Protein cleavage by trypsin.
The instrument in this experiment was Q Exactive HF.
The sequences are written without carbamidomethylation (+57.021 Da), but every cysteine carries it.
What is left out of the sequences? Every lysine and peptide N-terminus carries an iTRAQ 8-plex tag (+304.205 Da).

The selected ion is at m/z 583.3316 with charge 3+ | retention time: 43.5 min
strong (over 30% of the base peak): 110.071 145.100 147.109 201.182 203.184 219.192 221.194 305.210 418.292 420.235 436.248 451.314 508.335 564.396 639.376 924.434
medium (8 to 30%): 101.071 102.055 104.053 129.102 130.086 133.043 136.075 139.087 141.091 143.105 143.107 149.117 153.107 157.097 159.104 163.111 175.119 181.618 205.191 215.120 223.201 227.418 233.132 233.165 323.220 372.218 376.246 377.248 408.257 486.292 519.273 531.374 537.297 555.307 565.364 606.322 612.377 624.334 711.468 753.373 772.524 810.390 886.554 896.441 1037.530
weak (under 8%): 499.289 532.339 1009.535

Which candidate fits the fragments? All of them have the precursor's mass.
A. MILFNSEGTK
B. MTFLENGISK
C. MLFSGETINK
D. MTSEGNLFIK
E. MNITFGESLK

Selected: D, MTSEGNLFIK.

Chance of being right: 0.99
Identified fragments: {"102.055": "immonium E", "104.053": "immonium M", "305.210": "whole tag", "408.257": "a1", "436.248": "b1", "451.314": "y1", "537.297": "b2", "564.396": "y2", "606.322": "b3-H2O", "624.334": "b3", "711.468": "y3", "753.373": "b4", "810.390": "b5", "896.441": "a6", "924.434": "b6", "1037.530": "b7"}